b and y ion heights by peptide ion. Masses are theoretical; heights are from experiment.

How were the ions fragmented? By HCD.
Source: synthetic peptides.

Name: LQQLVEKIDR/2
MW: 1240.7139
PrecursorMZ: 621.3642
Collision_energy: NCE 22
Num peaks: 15
175.119 41 y1
242.150 69 b2
370.208 34 b3
403.230 15 y3
483.293 18 b4
500.793 66 y8++
531.325 29 y4
564.822 29 y9++
582.361 10 b5
660.367 35 y5
711.404 19 b6
759.436 48 y6
872.520 42 y7
1000.579 100 y8
1067.609 32 b9

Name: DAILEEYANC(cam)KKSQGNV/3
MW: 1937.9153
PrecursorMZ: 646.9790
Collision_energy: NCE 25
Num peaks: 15
118.086 1 y1
187.071 13 b2
300.155 24 b3
413.239 3 b4
517.756 2 y9++
542.282 1 b5
553.275 2 y10++
632.336 2 y6
634.806 7 y11++
699.328 17 y12++
763.849 58 y13++
820.391 100 y14++
876.933 22 y15++
912.451 1 y16++
1105.542 1 y10

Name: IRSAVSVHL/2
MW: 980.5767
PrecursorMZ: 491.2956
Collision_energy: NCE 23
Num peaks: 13
132.102 2 y1
269.161 32 y2
270.192 1 b2
357.219 2 b7++
357.224 2 b3
368.229 1 y3
425.748 100 b8++
434.754 26 y8++
455.261 2 y4
527.330 3 b5
614.362 4 b6
712.399 2 y7
713.430 62 b7

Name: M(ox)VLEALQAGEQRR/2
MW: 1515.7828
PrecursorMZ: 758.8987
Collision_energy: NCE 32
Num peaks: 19
175.119 68 y1
247.111 47 b2
360.195 36 b3
459.279 54 y3
479.265 8 y8++
489.238 18 b4
514.783 100 y9++
560.275 19 b5
579.305 14 y10++
635.847 38 y11++
645.343 23 y5
673.359 13 b6
685.381 29 y12++
716.380 24 y6
844.438 18 y7
872.455 9 b8
1028.560 16 y9
1157.602 13 y10
1270.686 13 y11

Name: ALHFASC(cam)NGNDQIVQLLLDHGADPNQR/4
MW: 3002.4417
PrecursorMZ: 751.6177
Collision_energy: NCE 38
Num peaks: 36
175.119 6 y1
185.128 4 b2
257.640 1 y4++
303.178 1 y2
314.166 1 b6++
322.187 25 b3
394.181 1 b7++
417.220 2 y3
447.712 9 y8++
469.256 12 b4
479.714 3 b9++
505.226 6 y9++
514.273 100 y4
540.293 12 b5
561.768 6 y10++
594.249 5 b11++
618.310 7 y11++
627.325 10 b6
629.300 4 y5
674.852 8 y12++
700.337 4 y6
738.881 6 y13++
757.359 18 y7
787.356 4 b7
788.416 13 y14++
844.958 3 y15++
894.418 19 y8
901.398 3 b8
958.420 3 b9
1009.445 11 y9
1122.529 11 y10
1187.490 2 b11
1235.613 5 y11
1315.548 2 b12
1348.697 4 y12
1476.755 2 y13

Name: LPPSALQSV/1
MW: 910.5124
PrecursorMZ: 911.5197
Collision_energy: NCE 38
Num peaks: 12
118.086 4 y1
205.118 3 y2
211.144 48 b2
308.197 8 b3
333.177 7 y3
395.229 5 b4
446.261 1 y4
466.266 100 b5
579.350 15 b6
701.383 11 y7
707.409 4 b7
798.436 64 y8